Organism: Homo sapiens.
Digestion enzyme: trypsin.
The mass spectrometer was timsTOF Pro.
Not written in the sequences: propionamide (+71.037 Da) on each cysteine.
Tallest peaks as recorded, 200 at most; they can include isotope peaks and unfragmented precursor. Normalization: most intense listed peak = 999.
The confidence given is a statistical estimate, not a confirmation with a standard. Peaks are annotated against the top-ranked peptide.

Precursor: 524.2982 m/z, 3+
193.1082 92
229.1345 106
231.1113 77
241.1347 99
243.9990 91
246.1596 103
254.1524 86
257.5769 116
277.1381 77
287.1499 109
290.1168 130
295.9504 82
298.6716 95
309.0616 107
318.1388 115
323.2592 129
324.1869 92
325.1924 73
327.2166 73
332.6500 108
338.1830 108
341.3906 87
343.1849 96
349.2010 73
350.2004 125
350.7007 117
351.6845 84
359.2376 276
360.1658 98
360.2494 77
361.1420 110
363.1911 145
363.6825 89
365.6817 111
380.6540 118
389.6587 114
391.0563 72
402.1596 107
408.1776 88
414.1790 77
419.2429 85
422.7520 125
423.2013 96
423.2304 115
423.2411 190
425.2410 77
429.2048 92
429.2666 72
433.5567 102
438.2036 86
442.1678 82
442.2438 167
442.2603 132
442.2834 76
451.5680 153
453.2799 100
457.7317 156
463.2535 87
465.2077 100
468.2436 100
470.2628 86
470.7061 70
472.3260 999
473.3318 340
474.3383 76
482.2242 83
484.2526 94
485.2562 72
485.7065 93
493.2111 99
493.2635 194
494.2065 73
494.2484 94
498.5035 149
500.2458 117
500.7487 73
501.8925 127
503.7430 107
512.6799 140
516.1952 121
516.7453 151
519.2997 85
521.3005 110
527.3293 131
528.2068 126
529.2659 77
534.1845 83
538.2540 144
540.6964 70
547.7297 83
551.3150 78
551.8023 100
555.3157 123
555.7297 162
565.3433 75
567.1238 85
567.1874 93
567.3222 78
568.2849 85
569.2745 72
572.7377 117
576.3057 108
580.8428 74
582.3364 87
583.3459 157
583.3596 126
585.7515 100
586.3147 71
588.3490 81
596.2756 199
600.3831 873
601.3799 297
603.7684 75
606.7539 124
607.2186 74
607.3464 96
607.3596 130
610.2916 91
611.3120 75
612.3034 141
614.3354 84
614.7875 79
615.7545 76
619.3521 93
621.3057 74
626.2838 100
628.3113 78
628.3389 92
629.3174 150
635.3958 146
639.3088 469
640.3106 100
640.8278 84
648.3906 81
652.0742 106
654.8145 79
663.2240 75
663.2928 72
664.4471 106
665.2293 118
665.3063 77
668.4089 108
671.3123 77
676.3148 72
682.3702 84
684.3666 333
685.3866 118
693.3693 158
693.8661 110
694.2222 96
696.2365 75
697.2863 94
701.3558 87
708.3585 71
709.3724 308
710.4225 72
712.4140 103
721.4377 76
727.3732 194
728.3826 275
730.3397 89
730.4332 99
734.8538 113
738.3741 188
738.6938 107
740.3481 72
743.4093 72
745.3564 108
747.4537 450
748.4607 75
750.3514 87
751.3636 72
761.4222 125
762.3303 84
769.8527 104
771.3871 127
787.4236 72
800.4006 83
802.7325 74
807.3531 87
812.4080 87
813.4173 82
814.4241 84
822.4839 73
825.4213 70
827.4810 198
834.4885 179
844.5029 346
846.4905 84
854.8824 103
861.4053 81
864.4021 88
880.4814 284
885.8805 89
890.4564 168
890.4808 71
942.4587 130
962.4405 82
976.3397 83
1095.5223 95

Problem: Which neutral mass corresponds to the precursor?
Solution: From (m/z − 1.00728) × 3 we get 1569.873 Da.

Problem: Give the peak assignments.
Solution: {"246.16": "y2", "359.24": "y3", "472.33": "y4", "600.38": "y5", "747.45": "y6", "844.50": "y7", "422.75": "y7(2+)", "628.31": "b5", "727.37": "b6", "583.36": "y5-NH3", "730.43": "y6-NH3", "827.48": "y7-NH3", "582.34": "y10-H2O(2+)", "610.29": "b5-H2O", "709.37": "b6-H2O", "338.18": "HTV internal", "414.18": "EFH internal", "473.33": "y4 isotope", "474.34": "y4 2nd isotope", "748.46": "y6 isotope"}

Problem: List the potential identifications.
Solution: LEFHTVPFQLLAR [secure]